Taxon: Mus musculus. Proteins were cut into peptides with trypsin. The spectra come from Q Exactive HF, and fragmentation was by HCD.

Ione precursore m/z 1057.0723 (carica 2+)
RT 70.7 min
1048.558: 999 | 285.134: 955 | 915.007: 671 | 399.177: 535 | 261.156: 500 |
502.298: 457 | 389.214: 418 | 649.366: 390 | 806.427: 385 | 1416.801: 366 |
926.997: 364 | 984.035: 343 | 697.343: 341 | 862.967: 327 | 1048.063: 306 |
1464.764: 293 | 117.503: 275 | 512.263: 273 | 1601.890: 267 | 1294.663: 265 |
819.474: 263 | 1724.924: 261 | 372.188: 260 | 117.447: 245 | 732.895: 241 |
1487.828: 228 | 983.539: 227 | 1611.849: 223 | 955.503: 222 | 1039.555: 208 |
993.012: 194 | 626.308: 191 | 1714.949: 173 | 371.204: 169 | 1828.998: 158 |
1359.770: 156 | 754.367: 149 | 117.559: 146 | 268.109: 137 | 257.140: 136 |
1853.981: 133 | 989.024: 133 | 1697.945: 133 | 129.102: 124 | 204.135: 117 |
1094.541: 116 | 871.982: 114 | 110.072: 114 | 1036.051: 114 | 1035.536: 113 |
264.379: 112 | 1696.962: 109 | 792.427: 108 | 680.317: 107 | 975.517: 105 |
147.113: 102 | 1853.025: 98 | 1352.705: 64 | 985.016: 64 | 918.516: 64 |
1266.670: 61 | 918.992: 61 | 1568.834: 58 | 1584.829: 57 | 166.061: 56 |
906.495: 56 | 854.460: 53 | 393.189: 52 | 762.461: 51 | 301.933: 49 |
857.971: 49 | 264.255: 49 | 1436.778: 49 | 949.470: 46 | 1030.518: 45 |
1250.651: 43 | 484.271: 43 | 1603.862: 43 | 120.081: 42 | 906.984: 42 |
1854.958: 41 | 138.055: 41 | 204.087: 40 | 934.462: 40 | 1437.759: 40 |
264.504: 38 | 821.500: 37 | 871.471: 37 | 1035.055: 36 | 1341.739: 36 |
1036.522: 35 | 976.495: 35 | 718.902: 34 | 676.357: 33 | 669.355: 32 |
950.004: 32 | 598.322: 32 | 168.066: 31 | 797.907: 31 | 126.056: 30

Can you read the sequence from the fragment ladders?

The precursor, m/z 1057.0723 with charge state 2+, has neutral mass 2112.130 Da.

y series, C-terminal end first, starting from the mass of water plus a proton (19.018):
y1 147.113: +128.095 = K
y2 204.135: +57.022 = G
y3 261.156: +57.021 = G
y4 389.214: +128.058 = Q
y5 502.298: +113.084 = L/I
y6 649.366: +147.068 = F
y7 762.461: +113.095 = L/I
y8 819.474: +57.013 = G
y? 1359.770: +540.296 = unidentified residues
y? 1416.801: +57.031 = G
y? 1487.828: +71.027 = A
y? 1601.890: +114.062 = N
y? 1828.998: +227.108 = a mass that would fit L/I + N, or Q + V
From: last y ion; to: whole peptide (MH+); difference: 284.14 = a mass that would fit F + H

The b ladder begins at 1.007 (a proton) and is read from the N-terminus:
b2 285.134: +284.127 = a mass that would fit F + H
b3 399.177: +114.043 = N
b4 512.263: +113.086 = L/I
b5 626.308: +114.045 = N
b6 697.343: +71.035 = A
b7 754.367: +57.024 = G
b? 1094.541: +340.174 = unidentified residues
b? 1294.663: +200.122 = a mass that would fit L/I + S, or T + V
b? 1464.764: +170.101 = a mass that would fit A + V, or G + L/I
b? 1611.849: +147.085 = F
b? 1724.924: +113.075 = L/I

What the steps support is <gap 284.127>NLNAG<gap 340.174><gap 200.122>GLFLQGGK; they leave the rest open. Read L as L or I.

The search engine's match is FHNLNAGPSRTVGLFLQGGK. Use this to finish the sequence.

- FH: calculated 284.127, observed 284.127
- PSR: calculated 340.186, observed 340.174
- TV: calculated 200.116, observed 200.122
Whole peptide: calculated 2112.123 Da, measured 2112.130.

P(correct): 0.99
Peaks accounted for: y1 (147.113) | y2 (204.135) | y3 (261.156) | y4 (389.214) | y5 (502.298) | y6 (649.366) | y7 (762.461) | y8 (819.474) | y13 (1359.770) | y14 (1416.801) | y15 (1487.828) | y16 (1601.890) | y17 (1714.949) | y17++ (857.971) | y18 (1828.998) | y18++ (915.007) | y19++ (983.539) | b2 (285.134) | b3 (399.177) | b4 (512.263) | b5 (626.308) | b6 (697.343) | b7 (754.367) | b10 (1094.541) | b12 (1294.663) | b13++ (676.357) | b14 (1464.764) | b14++ (732.895) | b15 (1611.849) | b15++ (806.427) | b16 (1724.924) | b16++ (862.967) | b17++ (926.997) | b18++ (955.503) | b19++ (984.035) | y1-H2O (129.102) | y4-H2O (371.204) | y4-NH3 (372.188) | y16-NH3 (1584.829) | y16-H2O++ (792.427) | y17-H2O (1696.962) | y17-NH3 (1697.945) | y18-NH3++ (906.495) | b6-NH3 (680.317) | b15-NH3++ (797.907) | b16-NH3++ (854.460) | b19-NH3++ (975.517) | a2 (257.140) | a12 (1266.670) | a14 (1436.778) | precursor-H2O++ (1048.063) | precursor-NH3++ (1048.558) | immonium H (110.072) | immonium F (120.081)